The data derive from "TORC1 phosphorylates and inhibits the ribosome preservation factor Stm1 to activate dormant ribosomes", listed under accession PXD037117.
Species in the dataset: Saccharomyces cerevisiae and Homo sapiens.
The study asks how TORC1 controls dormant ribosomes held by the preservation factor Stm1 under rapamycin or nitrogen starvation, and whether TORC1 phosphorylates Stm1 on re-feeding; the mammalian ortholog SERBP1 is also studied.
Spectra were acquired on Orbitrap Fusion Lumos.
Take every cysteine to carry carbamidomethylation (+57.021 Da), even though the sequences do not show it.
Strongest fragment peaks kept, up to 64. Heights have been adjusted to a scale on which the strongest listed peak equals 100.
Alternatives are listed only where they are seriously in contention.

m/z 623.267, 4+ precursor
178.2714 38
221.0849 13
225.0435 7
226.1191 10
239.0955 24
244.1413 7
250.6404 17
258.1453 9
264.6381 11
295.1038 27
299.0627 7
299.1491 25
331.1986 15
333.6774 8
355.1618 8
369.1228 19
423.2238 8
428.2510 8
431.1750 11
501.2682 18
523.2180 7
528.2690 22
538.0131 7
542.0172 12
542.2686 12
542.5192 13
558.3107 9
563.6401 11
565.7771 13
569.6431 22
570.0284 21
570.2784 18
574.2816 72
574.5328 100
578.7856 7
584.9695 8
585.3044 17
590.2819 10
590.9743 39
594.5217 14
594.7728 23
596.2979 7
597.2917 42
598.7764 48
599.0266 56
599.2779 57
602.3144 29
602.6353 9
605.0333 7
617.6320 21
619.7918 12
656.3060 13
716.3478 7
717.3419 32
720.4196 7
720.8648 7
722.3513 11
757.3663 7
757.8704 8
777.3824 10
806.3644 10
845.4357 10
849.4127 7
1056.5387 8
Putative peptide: SRFHS[+79.9663]PSTTWS[+79.9663]PNKDTPQEK
Match probability: 0.90
Modified residues: phosphorylation on S5 and phosphorylation on S11 | Molecular formula: C101H154N30O40P2 | Backbone bonds with an ion: 9 of 19
Peaks accounted for:
244.1413 → b2
258.1453 → y2-H2O
264.6381 → b4^2
299.1491 → b5-H3PO4^2
355.1618 → internal PQE
423.2238 → y7^2
431.1750 → b7-H2O^2
501.2682 → y4
528.2690 → b4
597.2917 → b5-H3PO4
598.7764 → precursor-H3PO4^4
599.0266 → precursor-H3PO4^4 M+1
599.2779 → y15^3
602.3144 → y5
717.3419 → y6
757.3663 → y13-H3PO4^2
757.8704 → y13-H3PO4^2 M+1
806.3644 → y13^2
845.4357 → y7
849.4127 → y15-H3PO4^2
1056.5387 → y9